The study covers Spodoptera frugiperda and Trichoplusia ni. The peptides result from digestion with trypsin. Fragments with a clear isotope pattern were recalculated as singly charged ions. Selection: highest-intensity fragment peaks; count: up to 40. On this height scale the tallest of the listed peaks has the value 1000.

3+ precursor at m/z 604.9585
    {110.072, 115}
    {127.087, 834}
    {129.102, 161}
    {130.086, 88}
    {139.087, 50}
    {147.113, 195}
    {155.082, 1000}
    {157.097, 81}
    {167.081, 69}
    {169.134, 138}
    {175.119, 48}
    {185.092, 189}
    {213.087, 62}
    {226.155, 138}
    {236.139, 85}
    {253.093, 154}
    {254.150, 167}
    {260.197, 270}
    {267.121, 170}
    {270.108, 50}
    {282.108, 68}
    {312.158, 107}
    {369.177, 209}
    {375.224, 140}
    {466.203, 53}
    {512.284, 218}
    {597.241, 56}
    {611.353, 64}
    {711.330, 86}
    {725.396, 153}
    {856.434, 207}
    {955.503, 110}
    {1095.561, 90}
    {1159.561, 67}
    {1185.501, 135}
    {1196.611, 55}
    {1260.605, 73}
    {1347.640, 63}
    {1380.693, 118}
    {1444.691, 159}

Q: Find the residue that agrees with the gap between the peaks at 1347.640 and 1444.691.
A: With a residue mass of 97.053, proline (P) matches the gap of 97.051.

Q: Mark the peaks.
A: 147.113 [y1 +K], 260.197 [y2 +L], 375.224 [y3 +D], 512.284 [y4 +H], 611.353 [y5 +V], 725.396 [y6 +N], 856.434 [y7 +M], 955.503 [y8 +V], 1159.561 [y10 +GM[+15.9949]], 1260.605 [y11 +T], 1347.640 [y12 +S], 1444.691 [y13 +P], 155.082 [b2 +GP], 254.150 [b3 +V], 369.177 [b4 +D], 711.330 [b8], 129.102 [y1-H2O], 130.086 [y1-NH3], 1095.561 [y10-CH4SO], 1196.611 [y11-CH4SO], 1380.693 [y13-CH4SO], 236.139 [b3-H2O], 1185.501 [b12-NH3], 127.087 [a2], 226.155 [a3], 157.097 [PS-CO internal], 167.081 [PS-H2O internal], 185.092 [PS internal], 213.087 [DP internal], 253.093 [HD internal], 312.158 [PVD internal], 466.203 [NVHD internal], 110.072 [immonium H]

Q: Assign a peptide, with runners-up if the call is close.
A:
* GPVDPSTGM[+15.9949]VMNVHDLK: 99%

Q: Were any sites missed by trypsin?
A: None.